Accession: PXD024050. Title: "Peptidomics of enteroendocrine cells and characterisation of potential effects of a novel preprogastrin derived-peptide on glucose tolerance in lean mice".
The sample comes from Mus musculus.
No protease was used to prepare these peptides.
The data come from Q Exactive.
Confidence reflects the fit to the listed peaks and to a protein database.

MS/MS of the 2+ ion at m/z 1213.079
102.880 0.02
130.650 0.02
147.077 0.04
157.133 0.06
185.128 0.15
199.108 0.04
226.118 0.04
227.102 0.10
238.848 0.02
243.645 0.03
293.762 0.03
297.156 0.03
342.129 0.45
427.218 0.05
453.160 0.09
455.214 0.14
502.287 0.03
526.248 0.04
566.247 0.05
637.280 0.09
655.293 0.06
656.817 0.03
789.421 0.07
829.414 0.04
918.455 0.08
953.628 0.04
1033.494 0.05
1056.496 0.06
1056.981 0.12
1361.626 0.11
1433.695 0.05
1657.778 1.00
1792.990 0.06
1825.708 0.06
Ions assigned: 147.077 (y1 +Q) | 502.287 (y4 +LEL) | 789.421 (y6 +MR) | 918.455 (y7 +E) | 1033.494 (y8 +D) | 1361.626 (y11 +AEQ) | 1657.778 (y14 +PQA) | 1056.496 (y18^2) | 185.128 (b2 +AL) | 655.293 (b6) | 637.280 (b6-18) | 157.133 (a2) | 199.108 (internal-EP-28) | 226.118 (internal-PQ) | 227.102 (internal-EP) | 297.156 (internal-PQA) | 342.129 (internal-PED) | 455.214 (internal-PEDL)
Peptide call: ALEPEDLPQAAEQDEMRLELQ
Certainty: 98%
Competing matches: none found
Modified residues: none; Elemental formula: C102H165N27O39S; Bonds covered: 10 of 20; Species: Mus musculus; Neutral mass: 2424.143 Da; Residues the ladder does not order: A1-L2, P4-D6, P8-A10, A11-Q13, M16-R17, L18-L20